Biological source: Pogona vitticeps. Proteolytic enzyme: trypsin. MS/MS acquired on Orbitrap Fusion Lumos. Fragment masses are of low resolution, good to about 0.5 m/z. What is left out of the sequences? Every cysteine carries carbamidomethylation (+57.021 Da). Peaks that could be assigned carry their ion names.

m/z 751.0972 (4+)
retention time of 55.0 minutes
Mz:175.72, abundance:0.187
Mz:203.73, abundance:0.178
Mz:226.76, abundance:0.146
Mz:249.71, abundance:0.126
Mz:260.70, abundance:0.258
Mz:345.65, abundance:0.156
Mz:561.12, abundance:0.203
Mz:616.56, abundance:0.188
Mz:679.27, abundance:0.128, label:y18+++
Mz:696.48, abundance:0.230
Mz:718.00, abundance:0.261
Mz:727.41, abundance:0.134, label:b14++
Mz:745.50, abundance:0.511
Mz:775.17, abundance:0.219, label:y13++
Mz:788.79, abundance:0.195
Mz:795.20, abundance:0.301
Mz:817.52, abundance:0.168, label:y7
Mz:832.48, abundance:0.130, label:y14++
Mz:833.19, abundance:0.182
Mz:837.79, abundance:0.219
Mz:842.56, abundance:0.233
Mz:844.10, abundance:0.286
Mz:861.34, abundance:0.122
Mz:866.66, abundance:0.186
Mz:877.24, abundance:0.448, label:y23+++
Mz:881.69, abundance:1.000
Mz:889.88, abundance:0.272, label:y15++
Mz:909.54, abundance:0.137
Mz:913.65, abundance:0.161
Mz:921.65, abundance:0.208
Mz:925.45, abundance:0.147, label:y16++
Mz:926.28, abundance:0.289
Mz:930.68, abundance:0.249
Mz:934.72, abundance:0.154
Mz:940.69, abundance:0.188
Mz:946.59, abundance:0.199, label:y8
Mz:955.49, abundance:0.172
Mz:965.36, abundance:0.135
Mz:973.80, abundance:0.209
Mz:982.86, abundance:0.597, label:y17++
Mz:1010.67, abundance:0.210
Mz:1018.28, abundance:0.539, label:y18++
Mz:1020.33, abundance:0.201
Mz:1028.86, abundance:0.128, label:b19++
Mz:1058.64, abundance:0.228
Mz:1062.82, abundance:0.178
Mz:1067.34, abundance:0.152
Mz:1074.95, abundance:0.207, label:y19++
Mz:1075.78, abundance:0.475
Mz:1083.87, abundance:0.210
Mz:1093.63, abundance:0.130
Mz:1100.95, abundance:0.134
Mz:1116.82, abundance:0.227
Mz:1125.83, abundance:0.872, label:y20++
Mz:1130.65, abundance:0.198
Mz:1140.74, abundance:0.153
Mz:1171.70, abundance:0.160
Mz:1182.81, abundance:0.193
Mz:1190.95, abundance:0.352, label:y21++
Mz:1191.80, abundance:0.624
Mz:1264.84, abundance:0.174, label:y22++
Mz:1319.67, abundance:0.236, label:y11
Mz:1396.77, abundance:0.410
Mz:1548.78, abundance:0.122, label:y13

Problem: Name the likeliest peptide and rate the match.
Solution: MAGLTFMTNANADDTKEEDEACKAVLR (high)

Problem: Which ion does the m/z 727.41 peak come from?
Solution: The ion at m/z 727.41 is b14++, corresponding to the first 14 residues (MAGLTFMTNANADD), charge 2+.

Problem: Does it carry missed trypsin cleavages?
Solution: 2, namely after K16 and K23.

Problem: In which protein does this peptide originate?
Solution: Complement C5 (C5, A0A6J0UZP4), residues 649 to 675.